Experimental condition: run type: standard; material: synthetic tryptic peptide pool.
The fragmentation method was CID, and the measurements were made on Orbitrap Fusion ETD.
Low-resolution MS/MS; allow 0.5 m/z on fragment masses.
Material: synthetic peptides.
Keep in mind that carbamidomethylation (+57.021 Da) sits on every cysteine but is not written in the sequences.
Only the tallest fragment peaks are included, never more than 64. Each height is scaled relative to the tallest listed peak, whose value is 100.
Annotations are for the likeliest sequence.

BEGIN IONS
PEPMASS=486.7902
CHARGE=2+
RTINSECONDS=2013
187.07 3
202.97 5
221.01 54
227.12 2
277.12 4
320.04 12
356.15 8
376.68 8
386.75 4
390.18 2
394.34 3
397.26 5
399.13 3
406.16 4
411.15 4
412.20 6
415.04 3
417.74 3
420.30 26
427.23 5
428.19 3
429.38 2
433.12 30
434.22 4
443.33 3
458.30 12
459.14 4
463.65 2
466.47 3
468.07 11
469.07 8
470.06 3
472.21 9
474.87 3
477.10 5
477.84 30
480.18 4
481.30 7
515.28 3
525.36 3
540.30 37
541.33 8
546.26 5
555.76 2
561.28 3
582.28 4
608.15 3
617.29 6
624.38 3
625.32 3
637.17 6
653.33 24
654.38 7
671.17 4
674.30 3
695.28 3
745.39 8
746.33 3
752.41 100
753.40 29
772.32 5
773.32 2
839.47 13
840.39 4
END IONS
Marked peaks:
| m/z | ion |
|---|---|
| 221.01 | y2 |
| 320.04 | y3 |
| 433.12 | y4 |
| 546.26 | y5 |
| 617.29 | y6 |
| 356.15 | b4 |
| 427.23 | b5 |
| 540.30 | b6 |
| 653.33 | b7 |
| 752.41 | b8 |
| 839.47 | b9 |
| 420.30 | b9(2+) |
| 202.97 | y2-H2O |
| 477.84 | parent-H2O(2+) |
| 434.22 | y4 isotope |
| 541.33 | b6 isotope |
| 654.38 | b7 isotope |
| 753.40 | b8 isotope |
| 840.39 | b9 isotope |
Leading candidate: KAGVAILVSD (99%)
Share of listed intensity explained: 68%
Cleavages seen: 6 of 9
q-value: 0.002